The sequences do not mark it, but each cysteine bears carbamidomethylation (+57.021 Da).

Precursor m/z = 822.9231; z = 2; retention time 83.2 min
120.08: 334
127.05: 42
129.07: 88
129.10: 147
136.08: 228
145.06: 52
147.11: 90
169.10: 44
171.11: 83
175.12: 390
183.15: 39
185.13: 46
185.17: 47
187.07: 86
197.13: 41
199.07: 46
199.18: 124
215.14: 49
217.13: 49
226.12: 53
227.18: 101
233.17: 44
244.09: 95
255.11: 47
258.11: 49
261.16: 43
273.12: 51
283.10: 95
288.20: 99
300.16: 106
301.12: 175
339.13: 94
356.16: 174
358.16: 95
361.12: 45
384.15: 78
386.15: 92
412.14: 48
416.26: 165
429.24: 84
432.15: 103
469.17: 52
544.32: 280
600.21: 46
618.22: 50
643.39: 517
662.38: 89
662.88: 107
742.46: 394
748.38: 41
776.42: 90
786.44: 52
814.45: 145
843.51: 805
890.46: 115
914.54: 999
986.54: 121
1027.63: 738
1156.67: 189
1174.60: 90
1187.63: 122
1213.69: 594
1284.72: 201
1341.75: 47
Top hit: MGN(deam)GAGELATVVQQLR
Posterior probability: 95%
Modified residues: deamidation on N3
Monoisotopic mass: 1643.8301 Da
Matched intensity: 66%
Backbone bonds with an ion: 13 of 15
Protein match: Methyl-accepting chemotaxis protein (MCP) signaling domain (MXAN_3453, Q1D6S3)
Measured neutral mass: 1643.832 Da
Order not shown by the fragments: M1-N3
Assignments:
129.07,int. GA
175.12,y1
185.13,int. LA
187.07,int. GE
244.09,int. N(deam)GA
258.11,int. AGE
288.20,y2
300.16,int. GEL
301.12,int. GN(deam)GA
361.12,b4
416.26,y3
432.15,b5
544.32,y4
600.21,b7-H2O
618.22,b7
643.39,y5
662.38,y13-H2O++
662.88,y13-H2O++ 13C
742.46,y6
843.51,y7
914.54,y8
1027.63,y9
1156.67,y10
1213.69,y11
1284.72,y12
1341.75,y13

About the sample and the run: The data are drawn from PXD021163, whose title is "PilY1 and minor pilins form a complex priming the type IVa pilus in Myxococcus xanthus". Species sampled: Myxococcus xanthus DK 1622. Recorded for this sample: strain: DK1622 derivative. Proteolytic enzyme: trypsin. The data come from Q Exactive.